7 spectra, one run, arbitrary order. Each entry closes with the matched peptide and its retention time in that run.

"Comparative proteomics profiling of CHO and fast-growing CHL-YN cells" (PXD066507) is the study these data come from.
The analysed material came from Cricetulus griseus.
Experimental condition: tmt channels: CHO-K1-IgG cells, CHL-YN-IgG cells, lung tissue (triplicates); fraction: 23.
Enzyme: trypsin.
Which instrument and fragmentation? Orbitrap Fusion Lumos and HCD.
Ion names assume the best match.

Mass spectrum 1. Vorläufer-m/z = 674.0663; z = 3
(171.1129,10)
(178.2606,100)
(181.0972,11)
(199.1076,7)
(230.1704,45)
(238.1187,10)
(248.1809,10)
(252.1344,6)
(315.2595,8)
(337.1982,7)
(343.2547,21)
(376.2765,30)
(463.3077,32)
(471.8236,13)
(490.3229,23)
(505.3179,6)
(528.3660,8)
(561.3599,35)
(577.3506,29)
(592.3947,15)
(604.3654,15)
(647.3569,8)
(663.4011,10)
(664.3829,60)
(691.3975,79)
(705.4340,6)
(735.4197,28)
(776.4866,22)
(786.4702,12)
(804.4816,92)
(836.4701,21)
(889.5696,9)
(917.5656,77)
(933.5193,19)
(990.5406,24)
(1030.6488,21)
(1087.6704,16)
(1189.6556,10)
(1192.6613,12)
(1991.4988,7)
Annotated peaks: 376.2765 y1+ +K[TMT6plex], 463.3077 y2+ +S, 577.3506 y3+ +N, 664.3829 y4+ +S, 735.4197 y5+ +A, 836.4701 y6+ +T, 933.5193 y7+ +P, 990.5406 y8+ +G, 343.2547 b1+ +[TMT6plex]-L, 490.3229 b2+ +F, 604.3654 b3+ +N, 691.3975 b4+ +S, 804.4816 b5+ +L, 917.5656 b6+ +L, 1030.6488 b7+ +L, 1087.6704 b8+ +G, 647.3569 y4-NH3+, 786.4702 b5-H2O+, 315.2595 a1+, 663.4011 a4+, 776.4866 a5+, 889.5696 a6+, 171.1129 int LG, 181.0972 int PT-H2O, 199.1076 int PT, 230.1704 cleaved tag
Peptide: [TMT6plex]-LFNSLLLGPTASNSK[TMT6plex]
Certainty: 99%
Eluted at 72.7 min

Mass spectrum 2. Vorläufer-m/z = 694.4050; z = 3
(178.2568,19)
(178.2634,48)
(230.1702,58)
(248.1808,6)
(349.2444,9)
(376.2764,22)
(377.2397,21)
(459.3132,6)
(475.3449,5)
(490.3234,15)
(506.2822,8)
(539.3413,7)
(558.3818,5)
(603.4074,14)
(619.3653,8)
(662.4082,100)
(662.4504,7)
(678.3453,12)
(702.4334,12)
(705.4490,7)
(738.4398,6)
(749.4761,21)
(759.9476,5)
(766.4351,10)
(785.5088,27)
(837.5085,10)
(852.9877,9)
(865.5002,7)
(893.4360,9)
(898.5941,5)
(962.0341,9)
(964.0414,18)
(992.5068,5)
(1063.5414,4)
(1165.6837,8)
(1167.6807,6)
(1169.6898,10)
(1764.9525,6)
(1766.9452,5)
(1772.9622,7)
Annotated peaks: 376.2764 y1+ +K[TMT6plex], 539.3413 y2+ +Y, 749.4761 y4+ +PL, 702.4334 y11++, 759.9476 y12++ +D, 852.9877 y13++ +W, 377.2397 b1+ +[TMT6plex]-F, 678.3453 b3+ +WD, 893.4360 b6+ +ASG, 992.5068 b7+ +V, 1063.5414 b8+ +A, 349.2444 a1+, 230.1702 cleaved tag
Peptide: [TMT6plex]-FWDASGVALRPLYK[TMT6plex]
Certainty: 99%
Eluted at 68.9 min

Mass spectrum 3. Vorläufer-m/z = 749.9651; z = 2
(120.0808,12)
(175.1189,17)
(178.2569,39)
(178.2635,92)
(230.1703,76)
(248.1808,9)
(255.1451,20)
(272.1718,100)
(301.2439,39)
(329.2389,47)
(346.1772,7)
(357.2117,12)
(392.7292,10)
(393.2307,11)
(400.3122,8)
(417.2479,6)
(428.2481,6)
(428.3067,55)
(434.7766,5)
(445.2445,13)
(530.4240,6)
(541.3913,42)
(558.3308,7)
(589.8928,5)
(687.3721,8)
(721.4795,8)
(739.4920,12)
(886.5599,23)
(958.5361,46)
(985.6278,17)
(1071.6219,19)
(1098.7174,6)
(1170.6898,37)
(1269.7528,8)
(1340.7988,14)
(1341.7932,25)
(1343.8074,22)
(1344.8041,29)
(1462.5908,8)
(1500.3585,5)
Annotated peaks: 175.1189 y1+ +R, 272.1718 y2+ +P, 958.5361 y8+, 1071.6219 y9+ +L, 1170.6898 y10+ +V, 329.2389 b1+ +[TMT6plex]-V, 428.3067 b2+ +V, 541.3913 b3+ +L, 739.4920 b5+ +PT, 886.5599 b6+ +F, 985.6278 b7+ +V, 1098.7174 b8+ +L, 255.1451 y2-NH3+, 721.4795 b5-H2O+, 301.2439 a1+, 400.3122 a2+, 346.1772 int PTF, 445.2445 int PTFV, 558.3308 int PTFVL, 687.3721 int PTFVLE, 120.0808 Imm-F, 230.1703 cleaved tag
Peptide: [TMT6plex]-VVLPTFVLEPR
Certainty: 99%
Eluted at 72.3 min

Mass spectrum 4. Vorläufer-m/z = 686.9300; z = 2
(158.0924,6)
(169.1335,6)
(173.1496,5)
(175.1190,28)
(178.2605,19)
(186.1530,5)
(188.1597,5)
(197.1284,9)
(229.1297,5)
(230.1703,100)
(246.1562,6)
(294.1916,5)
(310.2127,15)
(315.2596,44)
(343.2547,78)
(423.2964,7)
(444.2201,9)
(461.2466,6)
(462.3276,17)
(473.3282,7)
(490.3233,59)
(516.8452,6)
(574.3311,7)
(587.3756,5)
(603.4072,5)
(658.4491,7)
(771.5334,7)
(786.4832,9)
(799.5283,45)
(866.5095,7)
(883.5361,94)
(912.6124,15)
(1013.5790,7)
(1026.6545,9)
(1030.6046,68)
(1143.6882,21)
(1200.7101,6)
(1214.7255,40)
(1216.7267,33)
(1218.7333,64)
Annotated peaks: 175.1190 y1+ +R, 246.1562 y2+ +A, 461.2466 y4+ +NT, 574.3311 y5+ +L, 786.4832 y7+ +VL, 883.5361 y8+ +P, 1030.6046 y9+ +F, 343.2547 b1+ +[TMT6plex]-L, 490.3233 b2+ +F, 587.3756 b3+ +P, 799.5283 b5+ +VL, 912.6124 b6+ +L, 1026.6545 b7+ +N, 158.0924 y1-NH3+, 229.1297 y2-NH3+, 444.2201 y4-NH3+, 866.5095 y8-NH3+, 1013.5790 y9-NH3+, 315.2596 a1+, 462.3276 a2+, 771.5334 a5+, 169.1335 int PV-CO, 197.1284 int PV, 310.2127 int PVL, 423.2964 int PVLL, 230.1703 cleaved tag
Peptide: [TMT6plex]-LFPVLLNTAR
Certainty: 99%
Eluted at 72.0 min

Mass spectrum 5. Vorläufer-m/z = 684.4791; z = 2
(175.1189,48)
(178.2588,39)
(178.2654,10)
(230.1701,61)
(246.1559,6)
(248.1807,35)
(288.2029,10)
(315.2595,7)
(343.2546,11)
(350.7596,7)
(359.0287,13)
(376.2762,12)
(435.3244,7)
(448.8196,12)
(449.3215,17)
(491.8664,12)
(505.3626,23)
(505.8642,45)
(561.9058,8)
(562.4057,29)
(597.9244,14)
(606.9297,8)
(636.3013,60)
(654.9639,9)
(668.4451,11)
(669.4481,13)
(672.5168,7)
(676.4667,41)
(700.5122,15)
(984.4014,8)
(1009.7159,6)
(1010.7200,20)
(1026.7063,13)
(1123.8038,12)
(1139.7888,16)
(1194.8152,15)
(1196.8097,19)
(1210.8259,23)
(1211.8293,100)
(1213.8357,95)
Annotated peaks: 175.1189 y1+ +R, 246.1559 y2+ +A, 668.4451 y6+, 343.2546 b1+ +[TMT6plex]-L, 700.5122 b2+ +K[TMT6plex], 448.8196 b4++ +PV, 1009.7159 b5+ +L, 505.3626 b5++, 561.9058 b6++ +I, 315.2595 a1+, 672.5168 a2+, 230.1701 cleaved tag
Peptide: [TMT6plex]-LK[TMT6plex]PVLIAR
Certainty: 98%
Eluted at 52.3 min

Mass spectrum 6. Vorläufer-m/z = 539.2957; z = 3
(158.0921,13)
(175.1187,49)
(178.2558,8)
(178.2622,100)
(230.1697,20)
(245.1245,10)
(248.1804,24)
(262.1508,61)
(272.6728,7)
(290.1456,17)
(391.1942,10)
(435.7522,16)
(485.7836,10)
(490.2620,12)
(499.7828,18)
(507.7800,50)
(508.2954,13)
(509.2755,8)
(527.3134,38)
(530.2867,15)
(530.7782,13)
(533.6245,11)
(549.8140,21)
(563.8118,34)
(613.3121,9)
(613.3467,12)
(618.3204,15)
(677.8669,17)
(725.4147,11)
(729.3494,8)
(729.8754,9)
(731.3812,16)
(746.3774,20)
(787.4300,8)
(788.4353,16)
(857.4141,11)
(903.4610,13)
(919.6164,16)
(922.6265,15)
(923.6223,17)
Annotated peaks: 175.1187 y1+ +R, 262.1508 y2+ +S, 391.1942 y3+ +E, 490.2620 y4+ +V, 618.3204 y5+ +Q, 746.3774 y6+ +Q, 272.6728 b3++ +[TMT6plex]-RTG, 435.7522 b6++ +PTQ, 499.7828 b7++ +Q, 563.8118 b8++ +Q, 613.3467 b9++ +V, 677.8669 b10++ +E, 158.0921 y1-NH3+, 245.1245 y2-NH3+, 729.3494 y6-NH3+, 857.4141 y7-NH3+, 527.3134 b3-NH3+, 725.4147 b5-NH3+, 533.6245 precursor-NH3+++, 230.1697 cleaved tag
Peptide: [TMT6plex]-RTGPTQQQVESR
Certainty: 99%
Eluted at 18.2 min

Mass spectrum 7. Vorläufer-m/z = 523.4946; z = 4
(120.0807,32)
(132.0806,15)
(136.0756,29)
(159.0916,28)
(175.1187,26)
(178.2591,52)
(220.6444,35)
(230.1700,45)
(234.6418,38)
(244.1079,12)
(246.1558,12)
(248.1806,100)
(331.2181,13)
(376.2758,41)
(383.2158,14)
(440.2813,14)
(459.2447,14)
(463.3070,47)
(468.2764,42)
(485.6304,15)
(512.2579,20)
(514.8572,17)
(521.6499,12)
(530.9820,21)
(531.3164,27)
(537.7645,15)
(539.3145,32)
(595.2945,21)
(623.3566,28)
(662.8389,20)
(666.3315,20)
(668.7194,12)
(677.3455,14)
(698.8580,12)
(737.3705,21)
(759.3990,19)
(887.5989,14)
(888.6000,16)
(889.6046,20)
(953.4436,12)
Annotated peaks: 175.1187 y1+ +R, 246.1558 y2+ +A, 383.2158 y3+ +H, 512.2579 y4+ +E, 331.2181 b1+ +[TMT6plex]-T, 468.2764 b2+ +H, 234.6418 b2++, 539.3145 b3+ +A, 759.3990 b5+ +YG, 537.7645 b7++ +WE, 595.2945 y5-CH4SO+, 666.3315 y6-CH4SO+, 737.3705 y7-CH4SO+, 953.4436 y9-CH4SO+, 440.2813 a2+, 136.0756 Imm-Y, 159.0916 Imm-W, 230.1700 cleaved tag
Peptide: [TMT6plex]-THAYGWESEAAM[Oxidation]EHAR
Certainty: 99%
Eluted at 35.8 min